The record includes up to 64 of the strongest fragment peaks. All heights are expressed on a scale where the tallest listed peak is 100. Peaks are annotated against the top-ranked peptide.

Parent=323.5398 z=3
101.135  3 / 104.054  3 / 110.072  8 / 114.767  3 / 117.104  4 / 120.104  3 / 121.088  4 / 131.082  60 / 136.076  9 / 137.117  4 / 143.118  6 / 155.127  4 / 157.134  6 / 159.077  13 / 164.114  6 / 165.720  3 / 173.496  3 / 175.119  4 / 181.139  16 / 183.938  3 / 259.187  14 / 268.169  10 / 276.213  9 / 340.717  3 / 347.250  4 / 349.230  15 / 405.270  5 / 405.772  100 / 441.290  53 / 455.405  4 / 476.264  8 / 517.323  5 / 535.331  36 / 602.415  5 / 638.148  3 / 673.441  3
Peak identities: 181.139 = y1, 535.331 = y5, 268.169 = y5(2+), 349.230 = y6(2+), 405.772 = y7(2+), 441.290 = y8(2+), 159.077 = b2, 164.114 = y1-NH3, 276.213 = y2-H2O, 517.323 = y5-H2O, 340.717 = y6-NH3(2+), 131.082 = a2, 347.250 = int ALR(+6)
Putative IDs:
  SALR(+6)PSGLR(+6), very high
Elemental formula: C28[13C]12H73N15O12 | Mass error: +1.0 ppm | Explained intensity: 75% | Source protein: Serine hydroxymethyltransferase, cytosolic (SHMT1, P34896) | Position in protein: 394-402 | Precursor neutral mass: 967.598 Da

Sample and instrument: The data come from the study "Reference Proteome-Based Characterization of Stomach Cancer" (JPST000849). The material is from Homo sapiens. Sample details: strain: SNU-1; material: cells; health: stomach cancer; fraction: fraction 7. The proteins had been digested by trypsin. Instrument used: Q Exactive. Fragmentation used: HCD.